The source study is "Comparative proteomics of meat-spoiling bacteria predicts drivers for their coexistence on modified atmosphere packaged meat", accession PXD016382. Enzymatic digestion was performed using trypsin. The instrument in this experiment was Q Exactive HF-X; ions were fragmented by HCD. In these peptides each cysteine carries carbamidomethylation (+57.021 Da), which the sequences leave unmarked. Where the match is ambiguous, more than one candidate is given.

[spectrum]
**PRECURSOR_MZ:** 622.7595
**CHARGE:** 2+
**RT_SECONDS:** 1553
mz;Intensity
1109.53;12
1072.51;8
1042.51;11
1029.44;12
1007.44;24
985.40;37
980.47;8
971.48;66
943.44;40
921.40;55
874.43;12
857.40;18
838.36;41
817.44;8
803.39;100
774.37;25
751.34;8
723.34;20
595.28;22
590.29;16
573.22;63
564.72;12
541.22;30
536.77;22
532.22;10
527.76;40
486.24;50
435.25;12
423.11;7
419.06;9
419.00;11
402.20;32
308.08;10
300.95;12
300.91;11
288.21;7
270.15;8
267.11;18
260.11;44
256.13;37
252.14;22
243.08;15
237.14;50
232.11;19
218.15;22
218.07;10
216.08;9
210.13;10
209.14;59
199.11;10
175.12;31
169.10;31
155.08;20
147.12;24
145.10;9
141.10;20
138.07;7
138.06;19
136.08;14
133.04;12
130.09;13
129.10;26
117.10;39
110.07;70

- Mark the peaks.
  175.12 y1 +R | 288.21 y2 +I | 435.25 y3 +M(ox) | 595.28 y4 +C | 723.34 y5 +Q | 838.36 y6 +D | 985.40 y7 +M(ox) | 573.22 y8++ +C | 260.11 b2 +VC | 774.37 y6-CH4SO | 921.40 y7-CH4SO | 541.22 y8-CH4SO++ | 564.72 y8-NH3++ | 232.11 a2 | 133.04 C(cam) immonium

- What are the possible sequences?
  VCM(ox)DQCM(ox)IR
Probability: 99%

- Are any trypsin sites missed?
  There are none.